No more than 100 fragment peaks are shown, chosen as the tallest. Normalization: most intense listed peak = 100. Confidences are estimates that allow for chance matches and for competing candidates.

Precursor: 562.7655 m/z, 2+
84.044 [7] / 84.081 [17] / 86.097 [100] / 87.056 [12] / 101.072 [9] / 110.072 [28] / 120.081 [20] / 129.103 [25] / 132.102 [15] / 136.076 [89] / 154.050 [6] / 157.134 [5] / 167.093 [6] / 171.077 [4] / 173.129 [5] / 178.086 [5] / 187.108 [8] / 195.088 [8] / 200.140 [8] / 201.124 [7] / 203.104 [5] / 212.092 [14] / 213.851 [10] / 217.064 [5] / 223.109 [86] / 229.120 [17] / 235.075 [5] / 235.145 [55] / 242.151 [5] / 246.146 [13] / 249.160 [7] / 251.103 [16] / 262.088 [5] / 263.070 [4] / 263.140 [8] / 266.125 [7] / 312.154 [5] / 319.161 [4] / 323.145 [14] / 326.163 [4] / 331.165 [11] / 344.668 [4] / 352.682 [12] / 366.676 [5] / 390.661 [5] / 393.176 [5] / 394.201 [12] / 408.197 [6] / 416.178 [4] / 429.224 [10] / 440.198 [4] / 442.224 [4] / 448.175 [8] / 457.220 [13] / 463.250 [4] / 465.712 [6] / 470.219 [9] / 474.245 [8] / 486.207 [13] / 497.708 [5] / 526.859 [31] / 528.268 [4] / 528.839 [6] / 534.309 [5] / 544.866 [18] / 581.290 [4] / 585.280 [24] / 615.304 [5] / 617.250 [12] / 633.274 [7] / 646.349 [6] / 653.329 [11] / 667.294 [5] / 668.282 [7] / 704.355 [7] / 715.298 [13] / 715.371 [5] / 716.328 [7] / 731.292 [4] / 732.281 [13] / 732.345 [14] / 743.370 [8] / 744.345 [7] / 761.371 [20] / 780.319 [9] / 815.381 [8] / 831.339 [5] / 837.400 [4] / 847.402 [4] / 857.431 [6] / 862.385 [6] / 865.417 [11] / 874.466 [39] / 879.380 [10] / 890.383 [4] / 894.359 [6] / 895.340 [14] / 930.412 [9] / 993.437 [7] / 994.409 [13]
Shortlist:
1. VYGHQFM[Oxidation]NL	high
Modifications: oxidation on M7
Elemental formula: C51H73N13O14S
Error: +3.9 ppm
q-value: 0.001
Protein: Protein MMS22-like (MMS22L, Q6ZRQ5)
Measured neutral mass: 1123.516 Da
Order taken from the database: V1-Y2, G3-H4
Fragment matches: L/I immonium (86.10) | Y immonium (136.08) | a2 (235.15) | H immonium (110.07) | b5 (585.28) | F immonium (120.08) | y2-NH3 (229.12) | y1 (132.10) | b6 (732.35) | int. GHQ (323.15) | y2 (246.15) | int. YGHQ (486.21) | b4 (457.22) | N immonium (87.06) | b7 (879.38) | a4 (429.22) | int. GHQF (470.22) | Q immonium (101.07) | b7-CH4SO (815.38) | b2 (263.14) | b8 (993.44) | a6 (704.36) | Q-NH3 immonium (84.04) | y7 (862.39) | y3 (393.18) | b6^2 (366.68) | b7^2 (440.20)

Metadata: Source species: Homo sapiens. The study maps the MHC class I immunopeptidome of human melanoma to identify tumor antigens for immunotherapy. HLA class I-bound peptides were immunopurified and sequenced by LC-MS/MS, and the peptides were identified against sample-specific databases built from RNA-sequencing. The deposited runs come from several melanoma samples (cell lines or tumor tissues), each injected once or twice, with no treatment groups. Conditions of this sample: extract: MHC class I immunoprecipitated peptides. Digestion: none; peptides measured without protease treatment. The mass spectrometer used for acquisition was orbitrap.